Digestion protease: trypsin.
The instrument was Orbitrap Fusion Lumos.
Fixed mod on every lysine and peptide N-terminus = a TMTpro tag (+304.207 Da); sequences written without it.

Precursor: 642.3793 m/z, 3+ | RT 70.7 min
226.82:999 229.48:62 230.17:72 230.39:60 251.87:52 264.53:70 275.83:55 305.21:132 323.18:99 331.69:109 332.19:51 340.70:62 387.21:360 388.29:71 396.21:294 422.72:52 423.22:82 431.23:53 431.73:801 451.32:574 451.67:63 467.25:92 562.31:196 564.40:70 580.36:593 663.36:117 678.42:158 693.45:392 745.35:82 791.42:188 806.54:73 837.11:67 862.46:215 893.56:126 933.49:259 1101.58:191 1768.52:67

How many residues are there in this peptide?
Peptide length = 12 residues.

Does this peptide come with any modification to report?
Modifications to report: none.

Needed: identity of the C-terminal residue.
K, lysine.

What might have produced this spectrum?
EQTQAAVSLLEK (confidence 0.99)

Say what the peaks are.
y(1) 451.32
y(2) 580.36
y(3) 693.45
y(4) 806.54
y(5) 893.56
b(2) 562.31
b(3) 663.36
b(4) 791.42
b(5) 862.46
b(6) 933.49
b(8)-H2O 1101.58
cleaved tag 305.21

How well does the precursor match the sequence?
Calc. m/z 642.3782, error +1.8 ppm.

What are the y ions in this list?
y1, y2, y3, y4 and y5.

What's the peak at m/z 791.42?
Assignment for m/z 791.42: b(4), i.e. the first 4 residues (EQTQ), charge 1+.

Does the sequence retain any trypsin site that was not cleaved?
Zero.